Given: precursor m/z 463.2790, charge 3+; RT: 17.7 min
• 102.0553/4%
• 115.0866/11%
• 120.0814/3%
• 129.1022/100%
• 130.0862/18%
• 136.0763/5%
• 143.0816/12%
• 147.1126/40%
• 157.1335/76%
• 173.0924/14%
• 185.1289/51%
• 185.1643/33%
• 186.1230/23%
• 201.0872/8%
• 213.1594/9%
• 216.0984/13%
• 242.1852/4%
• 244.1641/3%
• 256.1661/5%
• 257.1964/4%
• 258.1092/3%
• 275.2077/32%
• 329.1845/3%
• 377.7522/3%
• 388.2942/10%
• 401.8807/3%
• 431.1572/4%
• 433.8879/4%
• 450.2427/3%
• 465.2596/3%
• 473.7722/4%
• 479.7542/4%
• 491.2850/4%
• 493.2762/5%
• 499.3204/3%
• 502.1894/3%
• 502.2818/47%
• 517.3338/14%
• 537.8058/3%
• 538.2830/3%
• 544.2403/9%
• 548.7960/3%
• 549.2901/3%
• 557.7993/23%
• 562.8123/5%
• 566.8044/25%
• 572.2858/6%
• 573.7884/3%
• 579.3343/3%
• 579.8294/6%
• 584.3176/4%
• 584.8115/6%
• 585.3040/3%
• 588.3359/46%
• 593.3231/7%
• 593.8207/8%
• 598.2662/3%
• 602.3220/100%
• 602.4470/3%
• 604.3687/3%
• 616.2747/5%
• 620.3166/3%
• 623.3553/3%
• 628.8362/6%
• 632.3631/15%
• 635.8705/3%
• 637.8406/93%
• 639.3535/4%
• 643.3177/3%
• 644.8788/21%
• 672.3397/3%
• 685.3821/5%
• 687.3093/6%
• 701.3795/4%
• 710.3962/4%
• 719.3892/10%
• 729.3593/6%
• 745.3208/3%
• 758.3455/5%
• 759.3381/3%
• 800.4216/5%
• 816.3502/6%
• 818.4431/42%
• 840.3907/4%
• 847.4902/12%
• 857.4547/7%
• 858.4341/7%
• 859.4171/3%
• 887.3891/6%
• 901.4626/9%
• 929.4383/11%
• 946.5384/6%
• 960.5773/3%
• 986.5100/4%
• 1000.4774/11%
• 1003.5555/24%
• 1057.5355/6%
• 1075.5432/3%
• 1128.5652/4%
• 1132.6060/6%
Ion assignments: 147.1126 [y1 +K] | 275.2077 [y2 +K] | 491.2850 [y4 +TD] | 604.3687 [y5 +I] | 719.3892 [y6 +D] | 847.4902 [y7 +K] | 960.5773 [y8 +I] | 537.8058 [y9++ +N] | 588.3359 [y10++ +T] | 644.8788 [y11++ +I] | 213.1594 [b2 +VI] | 129.1022 [y1-H2O] | 130.0862 [y1-NH3] | 257.1964 [y2-H2O] | 701.3795 [y6-H2O] | 579.3343 [y10-H2O++] | 579.8294 [y10-NH3++] | 635.8705 [y11-H2O++] | 548.7960 [b10-NH3++] | 185.1643 [a2] | 329.1845 [internal ITN]
Candidate peptides:
- VITNIKDITDKK | confident
PTMs: none
Molecular formula: C61H110N16O20
Monoisotopic mass: 1386.8082 Da
Error: +5.0 ppm
Bonds covered: 10 of 11
From protein: Conserved protein, with weak BamHI domain (Celly_2096, F0REE2)
Location: 888-899
Organism: Cellulophaga lytica
Order not shown by the fragments: T9-D10
Probable second peptide in the scan: LAAEGKWDELKK (3+), giving 185.1289 [b2] | 256.1661 [b3] | 388.2942 [y3] | 517.3338 [y4] | 632.3631 [y5] | 818.4431 [y6] | 946.5384 [y7] | 1000.4774 [b9] | 1003.5555 [y8] | 1132.6060 [y9]

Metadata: Organisms in this study: Cellulophaga lytica and Pseudosulfitobacter pseudonitzschiae. Conditions of this sample: material: cells from agar colonies; medium: RMAR agar (1.2% agar). The protease used was trypsin. The measurements used Orbitrap Exploris 480 as the mass spectrometer and HCD for fragmentation.